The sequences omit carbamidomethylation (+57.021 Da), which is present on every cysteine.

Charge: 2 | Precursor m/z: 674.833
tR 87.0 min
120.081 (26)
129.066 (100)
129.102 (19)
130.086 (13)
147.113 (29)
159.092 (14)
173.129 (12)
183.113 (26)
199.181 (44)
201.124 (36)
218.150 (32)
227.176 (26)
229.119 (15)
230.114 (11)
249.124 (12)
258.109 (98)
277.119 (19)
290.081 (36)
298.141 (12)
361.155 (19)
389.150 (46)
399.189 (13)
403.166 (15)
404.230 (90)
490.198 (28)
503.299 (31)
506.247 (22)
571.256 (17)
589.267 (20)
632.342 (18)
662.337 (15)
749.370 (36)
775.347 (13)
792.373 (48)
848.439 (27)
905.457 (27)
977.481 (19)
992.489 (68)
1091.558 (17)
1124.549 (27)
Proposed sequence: GAEVSLCEVWAK
Confidence: firm
Could also be: none in contention
Modifications: only the fixed ones
Chemical formula: C59H93N15O19S
Theoretical neutral mass: 1347.6493 Da
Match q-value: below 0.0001
Organism: Fusobacterium nucleatum
Measured neutral mass: 1347.651 Da
Peaks accounted for:
120.081 (26) none
129.066 (100) b(2)
129.102 (19) y(1)-18
130.086 (13) y(1)-17
147.113 (29) y(1)
159.092 (14) imm. W
173.129 (12) none
183.113 (26) none
199.181 (44) none
201.124 (36) y(2)-17
218.150 (32) y(2)
227.176 (26) none
229.119 (15) int EV
230.114 (11) a(3)
249.124 (12) none
258.109 (98) b(3)
277.119 (19) none
290.081 (36) int CE
298.141 (12) none
361.155 (19) int SLC
389.150 (46) int CEV
399.189 (13) none
403.166 (15) int LCE
404.230 (90) y(3)
490.198 (28) int SLCE
503.299 (31) y(4)
506.247 (22) none
571.256 (17) none
589.267 (20) none
632.342 (18) y(5)
662.337 (15) none
749.370 (36) none
775.347 (13) y(6)-17
792.373 (48) y(6)
848.439 (27) none
905.457 (27) y(7)
977.481 (19) none
992.489 (68) y(8)
1091.558 (17) y(9)
1124.549 (27) none

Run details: Sample source (organism): Fusobacterium nucleatum subsp. nucleatum ATCC 23726. Sample conditions: strain: ATCC 23726; material: cells; genome: NZ_CP028109.1. Protease for the digest: trypsin. Fragment spectra were generated by HCD and measured on Orbitrap Fusion.